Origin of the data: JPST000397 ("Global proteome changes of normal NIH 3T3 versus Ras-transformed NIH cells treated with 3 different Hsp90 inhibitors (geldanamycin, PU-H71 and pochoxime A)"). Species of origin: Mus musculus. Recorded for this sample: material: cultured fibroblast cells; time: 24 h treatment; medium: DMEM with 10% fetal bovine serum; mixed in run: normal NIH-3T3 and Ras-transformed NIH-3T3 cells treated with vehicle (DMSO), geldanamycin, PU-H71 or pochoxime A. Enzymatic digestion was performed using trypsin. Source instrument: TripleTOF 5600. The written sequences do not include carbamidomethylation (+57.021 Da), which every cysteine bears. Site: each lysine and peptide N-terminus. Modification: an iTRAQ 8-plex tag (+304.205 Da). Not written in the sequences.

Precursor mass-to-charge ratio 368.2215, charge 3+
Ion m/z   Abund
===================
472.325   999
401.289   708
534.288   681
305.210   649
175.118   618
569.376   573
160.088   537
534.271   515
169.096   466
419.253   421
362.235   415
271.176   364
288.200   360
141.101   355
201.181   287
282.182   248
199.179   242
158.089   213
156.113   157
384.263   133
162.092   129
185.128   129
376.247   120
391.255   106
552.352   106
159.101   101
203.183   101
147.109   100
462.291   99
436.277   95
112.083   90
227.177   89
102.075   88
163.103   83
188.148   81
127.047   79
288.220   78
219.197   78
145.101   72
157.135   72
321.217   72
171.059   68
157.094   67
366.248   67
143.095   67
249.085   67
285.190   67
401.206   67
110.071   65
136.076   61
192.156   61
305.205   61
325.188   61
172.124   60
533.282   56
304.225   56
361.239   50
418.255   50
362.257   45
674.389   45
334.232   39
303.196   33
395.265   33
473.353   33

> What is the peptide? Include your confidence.
GGDPALIR (almost certain)

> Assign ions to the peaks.
ion	m/z
y4+	472.325
y3+	401.289
b3+	534.288
intact tag	305.210
y1+	175.118
y5+	569.376
int PA	169.096
b2+	419.253
b1+	362.235
y2-NH3+	271.176
y2+	288.200
int PA-CO	141.101
int PAL	282.182
int LI-CO	199.179
y3-NH3+	384.263
int AL	185.128
a2+	391.255
y5-NH3+	552.352
int LI	227.177
int AL-CO	157.135
y5++	285.190
int PALI	395.265